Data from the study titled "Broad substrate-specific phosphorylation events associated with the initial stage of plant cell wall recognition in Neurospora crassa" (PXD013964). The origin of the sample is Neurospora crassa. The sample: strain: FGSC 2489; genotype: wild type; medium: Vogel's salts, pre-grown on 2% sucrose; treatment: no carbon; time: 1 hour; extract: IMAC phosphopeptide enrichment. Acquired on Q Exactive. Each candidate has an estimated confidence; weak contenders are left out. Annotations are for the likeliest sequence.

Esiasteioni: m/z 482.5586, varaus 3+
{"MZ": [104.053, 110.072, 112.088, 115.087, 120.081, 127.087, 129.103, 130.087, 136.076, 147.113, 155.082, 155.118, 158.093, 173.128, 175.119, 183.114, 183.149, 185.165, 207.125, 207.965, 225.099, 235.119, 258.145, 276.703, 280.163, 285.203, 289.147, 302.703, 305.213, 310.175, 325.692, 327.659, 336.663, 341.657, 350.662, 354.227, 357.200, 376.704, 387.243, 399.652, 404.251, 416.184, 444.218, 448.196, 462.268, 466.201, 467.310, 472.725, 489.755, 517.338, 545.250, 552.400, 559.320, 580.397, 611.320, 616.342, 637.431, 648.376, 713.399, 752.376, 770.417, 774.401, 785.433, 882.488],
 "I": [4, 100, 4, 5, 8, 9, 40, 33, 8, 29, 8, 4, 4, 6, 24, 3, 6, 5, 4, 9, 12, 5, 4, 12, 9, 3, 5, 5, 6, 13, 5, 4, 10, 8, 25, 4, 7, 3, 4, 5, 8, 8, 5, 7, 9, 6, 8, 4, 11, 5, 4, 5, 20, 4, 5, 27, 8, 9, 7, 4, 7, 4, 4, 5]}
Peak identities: 147.113 [y1 +K], 404.251 [y4 +SGL], 517.338 [y5 +L], 648.376 [y6 +M], 785.433 [y7 +H], 882.488 [y8 +P], 225.099 [b2 +HS], 399.652 [b7²⁺], 129.103 [y1-H2O], 130.087 [y1-NH3], 466.201 [b5-H3PO4], 350.662 [b7-H3PO4²⁺], 416.184 [b8-H3PO4²⁺], 472.725 [b9-H3PO4²⁺], 258.145 [int LSG], 104.053 [imm M], 110.072 [imm H]
Candidates, best first:
* HSAST(ph)PHMLSGLK, moderate, 65%
* HSAS(ph)TPHMLSGLK, very low, 30%
Localization is not certain.
Observed mass: 1444.654 Da